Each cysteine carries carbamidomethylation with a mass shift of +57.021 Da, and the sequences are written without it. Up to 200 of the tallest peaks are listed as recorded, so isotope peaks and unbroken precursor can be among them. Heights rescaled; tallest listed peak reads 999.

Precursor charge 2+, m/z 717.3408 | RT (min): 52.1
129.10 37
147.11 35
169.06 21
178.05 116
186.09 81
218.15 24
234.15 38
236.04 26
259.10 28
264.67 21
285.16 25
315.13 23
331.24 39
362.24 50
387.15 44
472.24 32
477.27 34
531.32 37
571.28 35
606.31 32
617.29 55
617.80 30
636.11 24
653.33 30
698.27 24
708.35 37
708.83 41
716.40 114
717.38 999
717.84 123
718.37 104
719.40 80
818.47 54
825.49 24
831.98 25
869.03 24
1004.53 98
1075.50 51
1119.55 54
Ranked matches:
- ANEDGEVIEDKSK - 0.99
Calculated monoisotopic mass: 1432.6682 Da
Precursor mass error: -0.8 ppm
Matched intensity: 25%
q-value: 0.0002
Species: Saccharomyces cerevisiae
Measured neutral mass: 1432.667 Da
Ion assignments: 147.11 (y(1)), 234.15 (y(2)), 362.24 (y(3)), 477.27 (y(4)), 606.31 (y(5)), 719.40 (y(6)), 818.47 (y(7)), 1004.53 (y(9)), 1119.55 (y(10)), 186.09 (b(2)), 315.13 (b(3)), 129.10 (y(1)-H2O), 169.06 (b(2)-NH3), 698.27 (b(7)-NH3), 708.83 (parent-NH3++)

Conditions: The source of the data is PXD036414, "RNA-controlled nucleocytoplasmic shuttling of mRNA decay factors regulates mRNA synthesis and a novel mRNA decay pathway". The sample was taken from Saccharomyces cerevisiae. Digest: trypsin. The fragmentation method was HCD, and the measurements were made on Q Exactive.